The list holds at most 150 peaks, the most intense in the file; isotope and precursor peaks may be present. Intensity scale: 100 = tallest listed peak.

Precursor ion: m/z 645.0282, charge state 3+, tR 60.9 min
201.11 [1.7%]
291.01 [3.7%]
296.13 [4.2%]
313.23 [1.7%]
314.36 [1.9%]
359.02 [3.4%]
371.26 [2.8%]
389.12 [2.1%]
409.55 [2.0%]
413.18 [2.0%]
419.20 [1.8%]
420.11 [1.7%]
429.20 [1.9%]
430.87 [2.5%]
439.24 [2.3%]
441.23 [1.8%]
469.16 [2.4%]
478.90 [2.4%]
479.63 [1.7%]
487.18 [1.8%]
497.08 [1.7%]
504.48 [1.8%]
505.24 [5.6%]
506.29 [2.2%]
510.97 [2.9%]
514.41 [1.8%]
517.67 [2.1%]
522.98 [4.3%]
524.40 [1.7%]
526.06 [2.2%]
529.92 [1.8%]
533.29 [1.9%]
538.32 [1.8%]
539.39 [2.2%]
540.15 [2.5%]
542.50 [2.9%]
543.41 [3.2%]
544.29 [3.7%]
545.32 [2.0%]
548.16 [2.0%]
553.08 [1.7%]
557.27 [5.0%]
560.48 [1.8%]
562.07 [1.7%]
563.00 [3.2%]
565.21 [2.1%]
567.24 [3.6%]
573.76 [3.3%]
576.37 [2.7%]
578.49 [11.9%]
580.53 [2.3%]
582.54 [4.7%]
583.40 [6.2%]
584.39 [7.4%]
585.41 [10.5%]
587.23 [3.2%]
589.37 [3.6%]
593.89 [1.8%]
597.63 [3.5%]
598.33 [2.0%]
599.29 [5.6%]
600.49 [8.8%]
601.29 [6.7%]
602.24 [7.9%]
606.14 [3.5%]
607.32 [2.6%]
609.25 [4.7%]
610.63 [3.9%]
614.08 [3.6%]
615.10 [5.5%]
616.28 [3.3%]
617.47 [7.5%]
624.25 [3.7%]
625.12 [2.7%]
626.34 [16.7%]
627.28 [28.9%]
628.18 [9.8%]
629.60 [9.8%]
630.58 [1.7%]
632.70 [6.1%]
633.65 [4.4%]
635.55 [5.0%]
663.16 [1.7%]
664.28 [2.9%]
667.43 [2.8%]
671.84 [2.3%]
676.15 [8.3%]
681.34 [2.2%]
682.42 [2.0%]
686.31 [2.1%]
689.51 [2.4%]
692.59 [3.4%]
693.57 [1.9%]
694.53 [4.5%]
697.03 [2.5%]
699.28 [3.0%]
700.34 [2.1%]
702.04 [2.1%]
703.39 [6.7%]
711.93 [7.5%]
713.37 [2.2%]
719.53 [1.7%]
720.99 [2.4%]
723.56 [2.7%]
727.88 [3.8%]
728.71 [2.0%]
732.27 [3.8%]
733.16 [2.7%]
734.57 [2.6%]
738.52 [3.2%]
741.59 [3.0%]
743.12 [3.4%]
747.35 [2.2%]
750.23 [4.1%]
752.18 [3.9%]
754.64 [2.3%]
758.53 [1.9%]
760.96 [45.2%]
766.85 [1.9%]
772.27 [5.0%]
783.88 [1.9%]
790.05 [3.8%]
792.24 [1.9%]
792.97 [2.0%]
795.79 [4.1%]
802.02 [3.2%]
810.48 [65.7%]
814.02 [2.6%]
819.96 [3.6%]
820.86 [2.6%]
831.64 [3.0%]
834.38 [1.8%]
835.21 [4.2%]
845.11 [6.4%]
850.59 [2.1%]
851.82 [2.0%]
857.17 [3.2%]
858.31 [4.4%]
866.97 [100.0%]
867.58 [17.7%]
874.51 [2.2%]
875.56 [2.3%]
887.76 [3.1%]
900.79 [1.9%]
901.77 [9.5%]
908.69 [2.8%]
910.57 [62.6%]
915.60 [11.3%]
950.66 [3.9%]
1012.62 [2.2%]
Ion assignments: 576.37 y5, 629.60 y11^2+, 760.96 y13^2+, 810.48 y14^2+, 866.97 y15^2+, 578.49 y15^3+, 910.57 y16^2+, 901.77 y16-H2O^2+
Putative IDs: {"ISLVDFVDLLKNSEKNV": "99%"}
Modified residues: none
Elemental formula: C87H145N21O28
Error: +3.1 ppm
Neutral mass: 1932.063 Da
Order taken from the database: D5-F6, V7-N12, S13-V17

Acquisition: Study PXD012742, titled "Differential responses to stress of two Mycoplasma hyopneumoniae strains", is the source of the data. Species listed for the study: Mesomycoplasma hyopneumoniae J and Mesomycoplasma hyopneumoniae 7448. Sample details: strain: 7448; treatment: control (no stress). Digestion was done with trypsin. Instrument: LTQ Orbitrap Elite, CID. MS2 resolution: low (0.5 m/z tolerance).